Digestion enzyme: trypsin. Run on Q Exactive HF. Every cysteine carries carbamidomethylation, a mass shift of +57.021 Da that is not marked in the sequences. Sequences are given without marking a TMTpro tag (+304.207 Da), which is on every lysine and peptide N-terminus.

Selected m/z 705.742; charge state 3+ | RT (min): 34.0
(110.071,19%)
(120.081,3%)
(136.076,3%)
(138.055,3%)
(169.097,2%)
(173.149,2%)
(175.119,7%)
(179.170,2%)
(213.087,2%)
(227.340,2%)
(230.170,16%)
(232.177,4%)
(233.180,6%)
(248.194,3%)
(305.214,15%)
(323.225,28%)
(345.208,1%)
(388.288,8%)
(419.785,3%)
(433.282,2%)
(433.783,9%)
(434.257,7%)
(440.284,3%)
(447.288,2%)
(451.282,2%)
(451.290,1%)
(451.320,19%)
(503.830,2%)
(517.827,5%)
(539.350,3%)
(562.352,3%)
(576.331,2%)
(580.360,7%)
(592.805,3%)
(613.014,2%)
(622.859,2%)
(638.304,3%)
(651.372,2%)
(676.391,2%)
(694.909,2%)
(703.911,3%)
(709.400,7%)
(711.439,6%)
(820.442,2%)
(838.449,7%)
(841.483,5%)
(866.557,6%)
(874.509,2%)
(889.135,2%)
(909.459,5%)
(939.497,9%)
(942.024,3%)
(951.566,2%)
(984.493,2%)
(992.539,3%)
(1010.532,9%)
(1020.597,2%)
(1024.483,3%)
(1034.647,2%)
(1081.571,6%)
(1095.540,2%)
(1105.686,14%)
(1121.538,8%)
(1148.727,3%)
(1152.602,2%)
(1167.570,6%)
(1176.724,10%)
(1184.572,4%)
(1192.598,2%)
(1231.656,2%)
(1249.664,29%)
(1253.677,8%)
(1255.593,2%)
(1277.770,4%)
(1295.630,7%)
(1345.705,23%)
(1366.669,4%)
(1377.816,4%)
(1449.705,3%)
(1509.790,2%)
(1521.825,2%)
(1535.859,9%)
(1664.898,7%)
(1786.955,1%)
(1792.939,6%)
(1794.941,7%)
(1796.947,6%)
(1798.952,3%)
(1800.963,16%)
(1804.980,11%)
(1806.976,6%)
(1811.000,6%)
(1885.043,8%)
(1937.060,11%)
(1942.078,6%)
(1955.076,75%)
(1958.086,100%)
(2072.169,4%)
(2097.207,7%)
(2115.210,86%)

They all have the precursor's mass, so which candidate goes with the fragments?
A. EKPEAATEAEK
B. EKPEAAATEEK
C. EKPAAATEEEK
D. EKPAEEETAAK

Answer: C

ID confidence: 99%
Ions assigned: prec 2115.210 | y_9 1249.664 | y_1 451.320 | whole tag 305.214 | b_5 1105.686 | b_6 1176.724 | b_2(2+) 433.783 | y_6 1010.532 | b_9 1535.859 | y_5 939.497 | b_1 434.257 | y_4 838.449 | y_2 580.360 | y_3 709.400 | b_10 1664.898 | y_7 1081.571 | b_2 866.557 | y_10(2+) 841.483 | b_4(2+) 517.827 | b_7 1277.770 | b_8(2+) 703.911 | y_2-H2O 562.352 | a_6 1148.727 | y_9-H2O 1231.656 | y_8 1152.602 | b_8-H2O(2+) 694.909 | b_4 1034.647 | y_4-H2O 820.442